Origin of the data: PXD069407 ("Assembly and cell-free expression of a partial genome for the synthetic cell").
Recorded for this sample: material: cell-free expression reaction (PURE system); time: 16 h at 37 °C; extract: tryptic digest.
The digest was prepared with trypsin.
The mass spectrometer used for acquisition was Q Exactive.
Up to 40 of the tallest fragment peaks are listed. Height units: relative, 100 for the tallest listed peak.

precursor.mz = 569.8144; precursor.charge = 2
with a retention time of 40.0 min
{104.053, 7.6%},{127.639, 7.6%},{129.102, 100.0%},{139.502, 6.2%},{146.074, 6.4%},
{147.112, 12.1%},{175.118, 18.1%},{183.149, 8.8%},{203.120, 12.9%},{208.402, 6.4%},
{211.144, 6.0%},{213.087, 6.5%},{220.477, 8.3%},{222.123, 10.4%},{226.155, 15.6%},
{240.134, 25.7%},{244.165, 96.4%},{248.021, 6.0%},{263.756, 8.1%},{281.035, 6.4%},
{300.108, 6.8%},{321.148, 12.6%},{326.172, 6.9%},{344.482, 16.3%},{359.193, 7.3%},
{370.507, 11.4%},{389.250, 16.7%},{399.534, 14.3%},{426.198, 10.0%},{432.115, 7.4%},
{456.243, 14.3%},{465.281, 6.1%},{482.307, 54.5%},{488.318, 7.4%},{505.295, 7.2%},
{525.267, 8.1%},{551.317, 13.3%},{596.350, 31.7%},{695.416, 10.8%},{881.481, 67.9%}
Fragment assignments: 175.118 y1 +R | 482.307 y4 +PPL | 596.350 y5 +N | 695.416 y6 +V | 881.481 y8 +GE | 505.295 y9++ +K | 465.281 y4-NH3 | 240.134 b2-H2O | 426.198 b4-H2O | 525.267 b5-H2O
Sequence: EKGEVNPPLR (99%)
Modifications: none
Elemental formula: C49H83N15O16
Calculated mass: 1137.6142 Da
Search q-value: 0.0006
From protein: Glycerol-3-phosphate acyltransferase (plsB, P58130)
Protein positions: 136-145
Measured neutral mass: 1137.614 Da
Order not fixed by the main ion series: G3-E4, P7-L9